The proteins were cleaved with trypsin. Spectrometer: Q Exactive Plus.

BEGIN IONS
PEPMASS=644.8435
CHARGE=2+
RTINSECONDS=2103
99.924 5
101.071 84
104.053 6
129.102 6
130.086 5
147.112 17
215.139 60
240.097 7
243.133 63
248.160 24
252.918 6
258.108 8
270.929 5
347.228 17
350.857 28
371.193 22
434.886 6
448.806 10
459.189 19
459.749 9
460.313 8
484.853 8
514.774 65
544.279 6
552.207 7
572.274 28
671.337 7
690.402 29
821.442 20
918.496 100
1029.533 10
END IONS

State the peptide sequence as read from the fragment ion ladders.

Taking the precursor at m/z 644.8435 with its charge of 2+, we get a neutral mass of 1287.672 Da.

y series | from C-terminus | start H2O + H+ (19.018):
y1 147.112: +128.094 = K
y2 248.160: +101.048 = T
y3 347.228: +99.068 = V
y4 460.313: +113.085 = L/I
y6 690.402: +230.089 = a gap (could be E + T, or M + V, in either order)
y7 821.442: +131.040 = M
y8 918.496: +97.054 = P
The last y ion falls 370.18 short of MH+, which corresponds to a gap, left open

b series, read from the N-terminus, starting from a proton (1.007):
b2 243.133: +242.126 = a gap (could be E + L/I, or K + N, in either order)
b3 371.193: +128.060 = Q

Combined: [242.126]QPM[230.089]LVTK. These steps give only the mass of each gap. L is written for L/I.

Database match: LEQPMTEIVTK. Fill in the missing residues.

The gap of 242.126 is LE, calculated 242.127.
The gap of 230.089 is TE, calculated 230.090.
Its calculated mass is 1287.674 Da, and the precursor gives 1287.672.

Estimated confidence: 0.99
Marked peaks: [(101.071, "imm. Q"), (104.053, "imm. M"), (129.102, "y(1)-H2O"), (130.086, "y(1)-NH3"), (147.112, "y(1)"), (215.139, "a(2)"), (240.097, "internal-EQ-H2O"), (243.133, "b(2)"), (248.160, "y(2)"), (258.108, "internal-EQ"), (347.228, "y(3)"), (371.193, "b(3)"), (459.189, "internal-PMTE"), (459.749, "y(8)++"), (460.313, "y(4)"), (514.774, "y(9)-H2O++"), (572.274, "internal-PMTEI"), (690.402, "y(6)"), (821.442, "y(7)"), (918.496, "y(8)"), (1029.533, "y(9)-NH3")]